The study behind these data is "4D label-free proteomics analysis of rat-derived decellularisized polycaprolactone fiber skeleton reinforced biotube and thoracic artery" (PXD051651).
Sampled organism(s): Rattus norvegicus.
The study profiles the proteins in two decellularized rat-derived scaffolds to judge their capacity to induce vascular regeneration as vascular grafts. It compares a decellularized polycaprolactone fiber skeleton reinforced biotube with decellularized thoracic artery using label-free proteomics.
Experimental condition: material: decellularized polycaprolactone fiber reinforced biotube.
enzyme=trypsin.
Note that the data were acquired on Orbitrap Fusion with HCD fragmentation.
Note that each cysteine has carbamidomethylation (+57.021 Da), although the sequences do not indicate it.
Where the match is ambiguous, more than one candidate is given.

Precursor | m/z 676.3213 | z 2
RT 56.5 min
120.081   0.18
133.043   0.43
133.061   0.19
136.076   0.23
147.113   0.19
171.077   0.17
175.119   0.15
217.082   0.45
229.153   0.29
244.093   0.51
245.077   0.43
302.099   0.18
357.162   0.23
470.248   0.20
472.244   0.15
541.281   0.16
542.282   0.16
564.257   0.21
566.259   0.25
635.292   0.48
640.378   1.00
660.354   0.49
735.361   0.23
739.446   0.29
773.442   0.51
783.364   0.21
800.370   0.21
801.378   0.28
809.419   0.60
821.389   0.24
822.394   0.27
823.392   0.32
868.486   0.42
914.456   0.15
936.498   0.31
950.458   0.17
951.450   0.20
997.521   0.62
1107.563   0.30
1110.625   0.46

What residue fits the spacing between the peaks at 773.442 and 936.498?
The gap equals 163.056 and corresponds to tyrosine (Y), which has a residue mass of 163.063.

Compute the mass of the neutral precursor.
The calculation (m/z − 1.00728) × 2 returns 1350.628 Da.

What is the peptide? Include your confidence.
DEGNYLDDALVK (prob. 99%)

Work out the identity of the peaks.
y1 at 147.11, y6 at 660.35, y7 at 773.44, y8 at 936.50, y10 at 1107.56, b2 at 245.08, b3 at 302.10, y2-NH3 at 229.15, a2 at 217.08, immonium Y at 136.08

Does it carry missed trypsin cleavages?
No site was missed.

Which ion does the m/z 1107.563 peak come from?
Identity of m/z 1107.563: y10 - the last 10 residues (GNYLDDALVK), charge 1+.

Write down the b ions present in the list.
b2 and b3.

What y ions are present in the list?
y1, y6, y7, y8 and y10.